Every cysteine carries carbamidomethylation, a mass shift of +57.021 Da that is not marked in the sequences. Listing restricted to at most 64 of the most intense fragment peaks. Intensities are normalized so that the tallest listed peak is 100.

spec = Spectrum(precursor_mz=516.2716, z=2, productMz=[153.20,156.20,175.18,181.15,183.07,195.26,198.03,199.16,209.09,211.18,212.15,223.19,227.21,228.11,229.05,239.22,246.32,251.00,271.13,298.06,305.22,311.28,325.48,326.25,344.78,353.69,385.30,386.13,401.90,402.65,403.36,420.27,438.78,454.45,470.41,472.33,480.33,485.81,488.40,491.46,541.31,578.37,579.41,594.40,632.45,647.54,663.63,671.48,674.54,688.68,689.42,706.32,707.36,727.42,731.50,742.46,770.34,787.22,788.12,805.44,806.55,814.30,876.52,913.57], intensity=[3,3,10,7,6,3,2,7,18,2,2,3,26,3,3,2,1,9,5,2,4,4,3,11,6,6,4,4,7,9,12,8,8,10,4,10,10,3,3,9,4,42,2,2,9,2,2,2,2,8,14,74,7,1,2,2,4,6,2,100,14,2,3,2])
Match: [Acetyl]-LAVQSADSAK 80%
Precursor neutral mass: 1030.529 Da
Fragment assignments:
y3 305.22
y4 420.27
y5 491.46
y6 578.37
y7 706.32
y7++ 353.69
y8 805.44
y8++ 403.36
y9 876.52
y9++ 438.78
b1 156.20
b2 227.21
b3 326.25
b4 454.45
b5 541.31
b7 727.42
y7-NH3 689.42
b2-H2O 209.09
b6-H2O 594.40
a2 199.16
y6 13C 579.41
y7 13C 707.36
y8 13C 806.55

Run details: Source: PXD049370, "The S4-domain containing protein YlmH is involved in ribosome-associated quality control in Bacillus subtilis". Sample from Bacillus subtilis subsp. subtilis str. 168. Sample details: strain: 168; material: cells; medium: LB; extract: anti-FLAG affinity pull-down, in-gel tryptic digest. Digest: trypsin. What were the spectra measured on? Q Exactive Plus. Fragment tolerance: 0.5 m/z.